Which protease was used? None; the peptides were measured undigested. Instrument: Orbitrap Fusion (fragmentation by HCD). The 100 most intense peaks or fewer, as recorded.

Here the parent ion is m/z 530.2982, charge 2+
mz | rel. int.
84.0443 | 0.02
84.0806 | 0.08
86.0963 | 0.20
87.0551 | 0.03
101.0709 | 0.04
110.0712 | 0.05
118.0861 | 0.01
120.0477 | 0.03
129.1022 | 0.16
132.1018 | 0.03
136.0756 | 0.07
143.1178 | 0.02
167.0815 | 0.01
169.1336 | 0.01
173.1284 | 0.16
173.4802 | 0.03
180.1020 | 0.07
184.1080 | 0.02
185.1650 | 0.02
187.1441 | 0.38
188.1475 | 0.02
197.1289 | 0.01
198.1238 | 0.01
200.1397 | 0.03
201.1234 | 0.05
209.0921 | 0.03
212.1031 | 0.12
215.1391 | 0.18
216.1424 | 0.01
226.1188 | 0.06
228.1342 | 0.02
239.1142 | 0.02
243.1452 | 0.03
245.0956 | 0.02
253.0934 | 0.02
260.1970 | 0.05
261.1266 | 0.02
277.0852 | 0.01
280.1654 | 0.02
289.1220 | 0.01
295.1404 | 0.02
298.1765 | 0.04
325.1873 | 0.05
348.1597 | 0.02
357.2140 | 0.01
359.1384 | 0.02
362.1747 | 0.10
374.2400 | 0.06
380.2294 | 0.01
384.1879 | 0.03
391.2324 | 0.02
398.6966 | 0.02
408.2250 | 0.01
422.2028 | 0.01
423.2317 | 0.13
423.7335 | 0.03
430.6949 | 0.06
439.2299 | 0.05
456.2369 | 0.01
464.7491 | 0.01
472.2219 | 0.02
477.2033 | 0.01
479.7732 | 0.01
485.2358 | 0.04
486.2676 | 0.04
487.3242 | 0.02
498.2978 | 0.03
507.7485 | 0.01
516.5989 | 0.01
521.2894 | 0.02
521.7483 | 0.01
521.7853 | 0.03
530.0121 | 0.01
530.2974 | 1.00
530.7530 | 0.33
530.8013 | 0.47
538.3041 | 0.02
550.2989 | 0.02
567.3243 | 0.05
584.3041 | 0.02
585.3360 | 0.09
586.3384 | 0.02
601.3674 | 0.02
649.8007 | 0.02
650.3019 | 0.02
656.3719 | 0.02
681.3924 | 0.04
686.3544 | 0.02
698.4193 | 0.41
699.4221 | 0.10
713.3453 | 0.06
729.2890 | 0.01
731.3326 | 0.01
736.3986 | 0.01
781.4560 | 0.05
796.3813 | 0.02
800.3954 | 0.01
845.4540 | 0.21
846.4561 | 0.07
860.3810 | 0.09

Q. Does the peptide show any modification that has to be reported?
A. Yes. On the peptide: oxidation on M3.

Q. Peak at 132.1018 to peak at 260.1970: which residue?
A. Observed 128.0952, residue mass 128.0950, matched to lysine (K).

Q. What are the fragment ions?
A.
| m/z | ion |
|---|---|
| 132.10 | y1 |
| 260.20 | y2 |
| 374.24 | y3 |
| 487.32 | y4 |
| 601.37 | y5 |
| 698.42 | y6 |
| 845.45 | y7 |
| 423.23 | y7++ |
| 479.77 | y8++ |
| 215.14 | b2 |
| 362.17 | b3 |
| 686.35 | b6 |
| 800.40 | b7 |
| 464.75 | b8++ |
| 357.21 | y3-NH3 |
| 681.39 | y6-NH3 |
| 781.46 | y7-CH4SO |
| 391.23 | y7-CH4SO++ |
| 197.13 | b2-H2O |
| 298.18 | b3-CH4SO |
| 736.40 | b7-CH4SO |
| 456.24 | b8-NH3++ |
| 187.14 | a2 |
| 498.30 | prec-CH4SO++ |
| 521.29 | prec-H2O++ |
| 521.79 | prec-NH3++ |
| 530.30 | prec++ |
| 184.11 | internal-PN-CO |
| 200.14 | internal-NI-CO |
| 212.10 | internal-PN |
| 228.13 | internal-NI |
| 243.15 | internal-NK |
| 245.10 | internal-M(ox)P |
| 261.13 | internal-LM(ox) |
| 325.19 | internal-PNI |
| 359.14 | internal-M(ox)PN |
| 439.23 | internal-PNIN |
| 472.22 | internal-LM(ox)PN |
| 567.32 | internal-PNINK |
| 84.08 | imm. K-NH3 |
| 86.10 | imm. L/I |
| 87.06 | imm. N |
| 188.15 | a2 isotope |
| 216.14 | b2 isotope |
| 423.73 | y7++ isotope |
| 530.80 | prec++ isotope |
| 699.42 | y6 isotope |
| 846.46 | y7 isotope |

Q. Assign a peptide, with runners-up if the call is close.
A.
- TLM(ox)PNINKL - 99%

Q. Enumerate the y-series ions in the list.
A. y1, y2, y3, y4, y5, y6, y7 and y8.

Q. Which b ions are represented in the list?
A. b2, b3, b6, b7 and b8.

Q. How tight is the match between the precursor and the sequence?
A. Theoretical m/z = 530.2970, thus error = +2.3 ppm.

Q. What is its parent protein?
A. Ectonucleotide pyrophosphatase/phosphodiesterase family member 3 (ENPP3, O14638), residues 179 to 187.